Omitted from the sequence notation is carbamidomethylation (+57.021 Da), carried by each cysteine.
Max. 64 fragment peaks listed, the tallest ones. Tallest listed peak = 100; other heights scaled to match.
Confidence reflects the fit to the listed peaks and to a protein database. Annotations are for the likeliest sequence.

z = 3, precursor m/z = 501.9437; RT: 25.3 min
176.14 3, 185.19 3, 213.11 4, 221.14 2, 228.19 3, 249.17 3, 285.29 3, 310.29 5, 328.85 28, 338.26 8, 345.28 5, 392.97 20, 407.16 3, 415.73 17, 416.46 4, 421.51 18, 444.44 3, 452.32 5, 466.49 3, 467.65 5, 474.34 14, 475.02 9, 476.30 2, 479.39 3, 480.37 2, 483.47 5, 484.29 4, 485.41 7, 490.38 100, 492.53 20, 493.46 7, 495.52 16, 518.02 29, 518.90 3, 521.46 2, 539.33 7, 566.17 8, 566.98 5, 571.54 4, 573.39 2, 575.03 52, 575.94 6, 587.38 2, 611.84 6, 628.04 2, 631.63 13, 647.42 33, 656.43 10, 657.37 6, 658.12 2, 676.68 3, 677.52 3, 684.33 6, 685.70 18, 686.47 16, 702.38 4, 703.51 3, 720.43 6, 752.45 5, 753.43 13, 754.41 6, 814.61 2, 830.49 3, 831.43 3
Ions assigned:
y3 345.28
y4 444.44
y6 656.43
y6 2+ 328.85
y7 2+ 392.97
y8 2+ 474.34
y9 2+ 518.02
y10 2+ 575.03
y11 2+ 631.63
y11 3+ 421.51
b6 720.43
b5-H2O 539.33
Call: ELINSYKPDVIGR
Confidence in the match: 99%
Molecular formula: C67H110N18O21 | Calculated monoisotopic mass: 1502.8093 Da | Mass error: -0.0 ppm | Matched intensity: 33% | Bonds covered: 8 of 12 | Precursor neutral mass: 1502.809 Da | Order not shown by the fragments: E1-L2, P8-D9, I11-R13

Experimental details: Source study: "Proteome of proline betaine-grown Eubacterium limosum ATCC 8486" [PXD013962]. The sample was prepared from Eubacterium limosum. Conditions of this sample: strain: ATCC 8486; material: cells; medium: defined medium with 50 mM proline betaine; treatment: growth substrate proline betaine. Digestion was done with trypsin. MS instrument: Orbitrap Fusion. Fragment tolerance: 0.5 m/z.